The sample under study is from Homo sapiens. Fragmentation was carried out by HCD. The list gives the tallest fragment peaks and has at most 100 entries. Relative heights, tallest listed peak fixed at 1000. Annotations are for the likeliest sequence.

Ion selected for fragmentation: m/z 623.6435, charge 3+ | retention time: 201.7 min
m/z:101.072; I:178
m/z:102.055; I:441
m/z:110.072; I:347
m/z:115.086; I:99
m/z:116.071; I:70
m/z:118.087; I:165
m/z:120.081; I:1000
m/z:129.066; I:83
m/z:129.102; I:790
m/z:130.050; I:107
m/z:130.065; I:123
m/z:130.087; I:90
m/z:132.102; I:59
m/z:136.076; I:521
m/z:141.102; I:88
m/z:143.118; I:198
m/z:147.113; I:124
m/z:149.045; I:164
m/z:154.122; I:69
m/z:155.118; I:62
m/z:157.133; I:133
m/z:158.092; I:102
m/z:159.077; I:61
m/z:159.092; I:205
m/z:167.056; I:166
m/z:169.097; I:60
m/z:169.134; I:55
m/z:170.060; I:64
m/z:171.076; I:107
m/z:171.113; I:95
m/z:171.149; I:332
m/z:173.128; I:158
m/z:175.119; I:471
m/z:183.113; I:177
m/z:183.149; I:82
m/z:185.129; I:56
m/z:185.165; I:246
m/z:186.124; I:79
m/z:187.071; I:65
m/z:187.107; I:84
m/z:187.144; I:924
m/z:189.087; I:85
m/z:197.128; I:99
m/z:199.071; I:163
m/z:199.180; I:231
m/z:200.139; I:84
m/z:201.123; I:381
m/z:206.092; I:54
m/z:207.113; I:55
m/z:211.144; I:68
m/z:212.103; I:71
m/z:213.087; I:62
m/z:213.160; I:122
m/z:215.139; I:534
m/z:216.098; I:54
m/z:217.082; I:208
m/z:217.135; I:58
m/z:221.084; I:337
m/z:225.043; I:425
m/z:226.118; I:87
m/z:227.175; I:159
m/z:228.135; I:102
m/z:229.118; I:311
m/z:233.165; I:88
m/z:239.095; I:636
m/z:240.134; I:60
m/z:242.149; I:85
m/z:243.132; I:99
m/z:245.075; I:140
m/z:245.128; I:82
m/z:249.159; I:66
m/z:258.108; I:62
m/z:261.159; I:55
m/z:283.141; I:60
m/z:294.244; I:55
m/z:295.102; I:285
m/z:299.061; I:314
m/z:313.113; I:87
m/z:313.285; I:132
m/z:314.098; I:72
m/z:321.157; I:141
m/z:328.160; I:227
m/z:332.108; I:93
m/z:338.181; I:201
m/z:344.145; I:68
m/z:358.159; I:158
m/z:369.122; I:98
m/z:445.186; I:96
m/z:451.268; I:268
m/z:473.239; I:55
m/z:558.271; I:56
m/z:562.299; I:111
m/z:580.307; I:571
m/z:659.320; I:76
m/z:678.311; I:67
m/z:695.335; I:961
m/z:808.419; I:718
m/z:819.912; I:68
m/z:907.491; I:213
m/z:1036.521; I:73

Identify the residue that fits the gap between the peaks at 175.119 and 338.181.
The spacing comes out at 163.062. That corresponds to tyrosine (Y), residue mass 163.063.

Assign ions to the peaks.
175.119: y1 +R
338.181: y2 +Y
451.268: y3 +L
580.307: y4 +E
695.335: y5 +D
808.419: y6 +L
907.491: y7 +V
1036.521: y8 +E
215.139: b2 +TL
558.271: b5 +IDD
659.320: b6 +T
158.092: y1-NH3
321.157: y2-NH3
562.299: y4-H2O
678.311: y5-NH3
197.128: b2-H2O
187.144: a2
314.098: internal DDT-H2O
332.108: internal DDT
344.145: internal IDD
358.159: internal LDE
102.055: E immonium
136.076: Y immonium

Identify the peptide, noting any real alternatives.
#1 TLIDDTSSEVLDELYR (almost certain)

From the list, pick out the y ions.
y1, y2, y3, y4, y5, y6, y7 and y8.

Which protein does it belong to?
Tumor necrosis factor alpha-induced protein 8 (TNFAIP8, O95379), residues 41 to 56.